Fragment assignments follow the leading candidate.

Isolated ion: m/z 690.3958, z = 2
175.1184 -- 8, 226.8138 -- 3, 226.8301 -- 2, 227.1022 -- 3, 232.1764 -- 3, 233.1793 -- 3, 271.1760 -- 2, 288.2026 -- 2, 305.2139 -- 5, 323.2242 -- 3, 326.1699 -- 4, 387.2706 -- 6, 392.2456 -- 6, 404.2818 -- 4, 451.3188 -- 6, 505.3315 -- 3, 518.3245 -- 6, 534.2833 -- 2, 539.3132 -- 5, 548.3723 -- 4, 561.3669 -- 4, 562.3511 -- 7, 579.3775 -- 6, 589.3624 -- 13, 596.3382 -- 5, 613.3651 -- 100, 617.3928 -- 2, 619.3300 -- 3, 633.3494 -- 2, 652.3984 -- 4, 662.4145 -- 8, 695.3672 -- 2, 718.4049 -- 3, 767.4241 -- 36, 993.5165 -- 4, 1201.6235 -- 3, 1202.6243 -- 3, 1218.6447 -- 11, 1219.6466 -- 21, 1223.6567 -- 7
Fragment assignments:
y1: 175.1184
int(PE): 227.1022
y2-NH3: 271.1760
y2: 288.2026
tag ion: 305.2139
int(IDP): 326.1699
y3: 387.2706
b1: 392.2456
b2: 539.3132
y5-NH3: 596.3382
y5: 613.3651
b3: 652.3984
b4: 767.4241
b6: 993.5165
Assignment: [TMTpro]-SFIDPEVLR
Confidence: near certain
Runners-up: none in contention
Modifications: a TMTpro tag on the N-terminus | Chemical formula: C57[13C]7H103N13[15N]2O18 | Precursor error: -0.8 ppm | Explained intensity: 59% | Bonds covered: 7 of 8

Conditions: Enzyme used for proteolysis: trypsin. Acquisition instrument: Orbitrap Fusion Lumos.